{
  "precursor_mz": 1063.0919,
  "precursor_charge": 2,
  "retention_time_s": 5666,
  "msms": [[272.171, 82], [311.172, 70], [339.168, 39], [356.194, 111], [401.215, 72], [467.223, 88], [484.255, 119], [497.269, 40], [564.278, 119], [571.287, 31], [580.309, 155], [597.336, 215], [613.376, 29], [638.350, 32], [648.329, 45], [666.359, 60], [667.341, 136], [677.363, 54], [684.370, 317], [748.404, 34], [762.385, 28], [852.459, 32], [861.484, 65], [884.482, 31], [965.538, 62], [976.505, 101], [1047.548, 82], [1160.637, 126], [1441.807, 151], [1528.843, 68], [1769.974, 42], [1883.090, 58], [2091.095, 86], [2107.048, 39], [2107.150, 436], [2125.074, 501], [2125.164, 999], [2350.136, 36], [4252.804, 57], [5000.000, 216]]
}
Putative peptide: QNIQLSPAILADLAIYEPR (0.99)
Mods: none
Molecular formula: C96H157N25O29
Precursor mass error: +5.3 ppm
Share of listed intensity explained: 67%
Bond coverage: 15 of 18
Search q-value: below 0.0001
Residues whose order the peaks leave open: Q1-N2, P7-A8, P18-R19
Assignments:
y2 272.171
y3 401.215
y4 564.278
y5 677.363
y6 748.404
y7 861.484
y8 976.505
y9 1047.548
y10 1160.637
y13 1441.807
y14 1528.843
y16 1769.974
y17 1883.090
b3 356.194
b4 484.255
b5 597.336
b6 684.370
b8 852.459
b9 965.538
b3-NH3 339.168
b4-NH3 467.223
b5-NH3 580.309
b6-H2O 666.359
b6-NH3 667.341
p 2125.164

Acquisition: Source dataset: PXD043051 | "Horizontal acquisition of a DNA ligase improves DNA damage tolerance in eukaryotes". Sample: Adineta vaga. Experimental condition: material: whole animal soluble protein extract. Proteins were proteolysed with trypsin. Acquisition was done on timsTOF Pro.